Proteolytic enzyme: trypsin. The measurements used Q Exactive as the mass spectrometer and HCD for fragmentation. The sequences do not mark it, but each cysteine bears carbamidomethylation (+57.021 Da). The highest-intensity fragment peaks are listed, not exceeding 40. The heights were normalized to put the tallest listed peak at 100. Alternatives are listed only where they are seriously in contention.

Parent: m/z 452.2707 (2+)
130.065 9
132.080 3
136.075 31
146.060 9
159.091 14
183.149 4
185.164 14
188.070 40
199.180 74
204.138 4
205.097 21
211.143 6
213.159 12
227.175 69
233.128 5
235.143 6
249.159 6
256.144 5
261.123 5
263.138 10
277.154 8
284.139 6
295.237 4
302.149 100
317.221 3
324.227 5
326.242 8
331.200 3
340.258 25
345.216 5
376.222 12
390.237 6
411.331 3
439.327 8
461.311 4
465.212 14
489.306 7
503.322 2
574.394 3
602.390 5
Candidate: LLIVYPW 95%
PTMs: none
Calculated monoisotopic mass: 902.5266 Da
Matched intensity: 78%
Bonds covered: 5 of 6
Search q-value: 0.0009
Precursor neutral mass: 902.527 Da
Stretches of unproven order: none
Matched peaks: y1 at 205.10 | y2 at 302.15 | y3 at 465.21 | b2 at 227.18 | b3 at 340.26 | b4 at 439.33 | b5 at 602.39 | y2-H2O at 284.14 | a2 at 199.18 | a4 at 411.33 | a5 at 574.39 | internal-IV-CO at 185.16 | internal-IV at 213.16 | internal-YP-CO at 233.13 | internal-VY-CO at 235.14 | internal-YP at 261.12 | internal-VY at 263.14 | internal-LIV at 326.24 | internal-IVY at 376.22 | internal-LIVY at 489.31 | imm Y at 136.08 | imm W at 159.09